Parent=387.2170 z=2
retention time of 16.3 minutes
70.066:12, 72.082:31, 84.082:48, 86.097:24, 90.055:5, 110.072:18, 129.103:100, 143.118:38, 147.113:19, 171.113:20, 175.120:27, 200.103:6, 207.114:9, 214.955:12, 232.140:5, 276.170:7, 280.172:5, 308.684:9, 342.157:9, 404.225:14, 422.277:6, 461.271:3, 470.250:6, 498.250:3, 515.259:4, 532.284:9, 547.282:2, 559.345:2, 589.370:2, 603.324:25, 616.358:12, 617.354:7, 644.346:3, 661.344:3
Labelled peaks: 72.082 immonium V, 143.118 a2, 171.113 b2, 175.120 y1, 232.140 y2, 404.225 y4, 515.259 y5-NH3, 532.284 y5, 603.324 y6
Peptide call: AVAQATGR, 0.98
Elemental formula: C31H56N12O11; Precursor mass error: +0.4 ppm; Species: Mus musculus; Precursor neutral mass: 772.419 Da; Order not shown by the fragments: A1-V2, A5-T6

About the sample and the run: The sample originates from Mus musculus. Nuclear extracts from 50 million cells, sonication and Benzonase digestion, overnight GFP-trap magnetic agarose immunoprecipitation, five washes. Experimental condition: material: nuclear extract; extract: GFP-trap immunoprecipitate. enzyme=trypsin. For these measurements the instrument was Q Exactive HF-X and fragmentation was done by HCD.